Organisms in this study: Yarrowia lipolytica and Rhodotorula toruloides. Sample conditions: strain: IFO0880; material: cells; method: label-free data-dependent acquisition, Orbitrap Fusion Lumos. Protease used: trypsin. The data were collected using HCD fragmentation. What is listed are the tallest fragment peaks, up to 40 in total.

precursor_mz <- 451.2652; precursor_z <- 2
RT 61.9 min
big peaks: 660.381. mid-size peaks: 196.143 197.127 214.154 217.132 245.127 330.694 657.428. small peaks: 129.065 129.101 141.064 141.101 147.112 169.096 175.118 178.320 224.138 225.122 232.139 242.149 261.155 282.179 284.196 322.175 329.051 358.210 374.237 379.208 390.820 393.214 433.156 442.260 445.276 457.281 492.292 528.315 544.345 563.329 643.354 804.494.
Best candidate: QLPAIFGR - 99%
Cleavages seen: 6 of 7; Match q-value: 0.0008; Neutral mass: 900.516 Da
Fragment assignments: 141.10 is int PA-CO, 169.10 is int PA, 175.12 is y1, 214.15 is a2, 224.14 is b2-H2O, 225.12 is b2-NH3, 232.14 is y2, 242.15 is b2, 282.18 is int LPA, 322.18 is b3-NH3, 330.69 is y6++, 379.21 is y3, 393.21 is b4-NH3, 442.26 is precursor-H2O++, 492.29 is y4, 563.33 is y5, 643.35 is y6-NH3, 660.38 is y6